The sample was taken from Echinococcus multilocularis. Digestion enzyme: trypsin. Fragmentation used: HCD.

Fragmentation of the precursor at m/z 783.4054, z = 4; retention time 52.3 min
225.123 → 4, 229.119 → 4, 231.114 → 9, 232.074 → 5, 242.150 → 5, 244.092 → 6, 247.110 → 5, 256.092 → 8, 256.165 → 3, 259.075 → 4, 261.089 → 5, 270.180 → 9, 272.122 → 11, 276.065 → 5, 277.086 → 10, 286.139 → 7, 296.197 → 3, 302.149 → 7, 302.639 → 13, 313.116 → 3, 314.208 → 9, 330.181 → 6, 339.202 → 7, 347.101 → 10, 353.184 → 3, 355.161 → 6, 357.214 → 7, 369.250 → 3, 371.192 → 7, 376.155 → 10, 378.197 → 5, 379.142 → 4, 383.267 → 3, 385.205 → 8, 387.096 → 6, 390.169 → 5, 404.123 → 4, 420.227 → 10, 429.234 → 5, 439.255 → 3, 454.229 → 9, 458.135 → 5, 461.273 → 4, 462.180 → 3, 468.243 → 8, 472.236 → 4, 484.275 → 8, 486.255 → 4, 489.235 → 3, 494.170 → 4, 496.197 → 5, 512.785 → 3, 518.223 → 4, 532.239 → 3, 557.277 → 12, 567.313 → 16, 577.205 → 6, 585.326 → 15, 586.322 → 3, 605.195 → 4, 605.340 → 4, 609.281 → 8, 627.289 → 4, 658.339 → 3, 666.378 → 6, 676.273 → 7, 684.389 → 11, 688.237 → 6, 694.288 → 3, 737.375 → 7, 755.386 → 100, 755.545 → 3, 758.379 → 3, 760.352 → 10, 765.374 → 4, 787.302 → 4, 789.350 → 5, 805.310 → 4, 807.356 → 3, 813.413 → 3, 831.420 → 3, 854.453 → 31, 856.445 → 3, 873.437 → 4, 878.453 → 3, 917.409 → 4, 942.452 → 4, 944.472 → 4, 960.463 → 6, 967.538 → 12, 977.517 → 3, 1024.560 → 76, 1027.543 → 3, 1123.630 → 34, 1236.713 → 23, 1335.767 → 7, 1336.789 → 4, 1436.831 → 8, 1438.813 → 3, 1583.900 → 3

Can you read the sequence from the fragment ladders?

From precursor m/z 783.4054 and charge 4+, the neutral mass comes to 3129.592 Da.

y series, reading in from the C-terminus, initial value water plus a proton (19.018):
y ion 420.227: +401.209 = an unresolved gap
y ion 557.277: +137.050 = H
y ion 658.339: +101.062 = T
y ion 755.386: +97.047 = P
y ion 854.453: +99.067 = V
y ion 967.538: +113.085 = L/I
y ion 1024.560: +57.022 = G
y ion 1123.630: +99.070 = V
y ion 1236.713: +113.083 = L/I
y ion 1335.767: +99.054 = V
y ion 1436.831: +101.064 = T
y ion 1583.900: +147.069 = F
MH+ minus the last y ion: 1546.70 = an unresolved gap

Reading from the N-terminal end, the b series starts at a proton (1.007):
b ion 314.208: +313.201 = an unresolved gap
b ion 429.234: +115.026 = D
b ion 486.255: +57.021 = G
b ion 585.326: +99.071 = V
b ion 684.389: +99.063 = V
b ion 831.420: +147.031 = M(+15.99)
b ion 960.463: +129.043 = E

Across the two ladders, b 960.463 to the complement of y 1583.900: 587.24 = an unresolved gap

The steps fix <313.201>DGVVM[+15.9949]E<587.24>FTVLVGLVPTH<401.209>, where a mass stands for residues that they leave open. L = Leu or Ile.

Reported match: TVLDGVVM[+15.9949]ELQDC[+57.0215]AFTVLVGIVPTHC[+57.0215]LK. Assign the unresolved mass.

TVL accounts for the 313.201 gap (calc. 313.200).
LQDC[+57.0215]A accounts for the 587.24 gap (calc. 587.237).
C[+57.0215]LK accounts for the 401.209 gap (calc. 401.210).
Total: 3129.591 Da calculated, 3129.592 Da from the precursor.

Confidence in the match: 0.99
Annotated peaks:
y3	420.227
y4	557.277
y5	658.339
y6	755.386
y6++	378.197
y7	854.453
y8	967.538
y8++	484.275
y9	1024.560
y9++	512.785
y10	1123.630
y11	1236.713
y12	1335.767
y13	1436.831
y14	1583.900
b3	314.208
b4	429.234
b5	486.255
b6	585.326
b7	684.389
b8	831.420
b9	960.463
y6-H2O	737.375
b3-H2O	296.197
b5-H2O	468.243
b6-H2O	567.313
b7-H2O	666.378
b8-H2O	813.413
b9-H2O	942.452
internal-LD	229.119
internal-C[+57.0215]A	232.074
internal-LQ	242.150
internal-QD	244.092
internal-VM[+15.9949]	247.110
internal-GVV	256.165
internal-M[+15.9949]E-H2O	259.075
internal-LVG	270.180
internal-DGV	272.122
internal-DC[+57.0215]	276.065
internal-M[+15.9949]E	277.086
internal-LDG	286.139
internal-DC[+57.0215]A	347.101
internal-ELQ-H2O	353.184
internal-VLVG	369.250
internal-ELQ	371.192
internal-VM[+15.9949]E	376.155
internal-C[+57.0215]AF	379.142
internal-LVGI	383.267
internal-VLDG	385.205
internal-M[+15.9949]EL	390.169
internal-QDC[+57.0215]	404.123
internal-FTVL	461.273
internal-VM[+15.9949]EL	489.235
internal-DC[+57.0215]AF	494.170
internal-PTHC[+57.0215]	496.197
internal-PTHC[+57.0215]L	609.281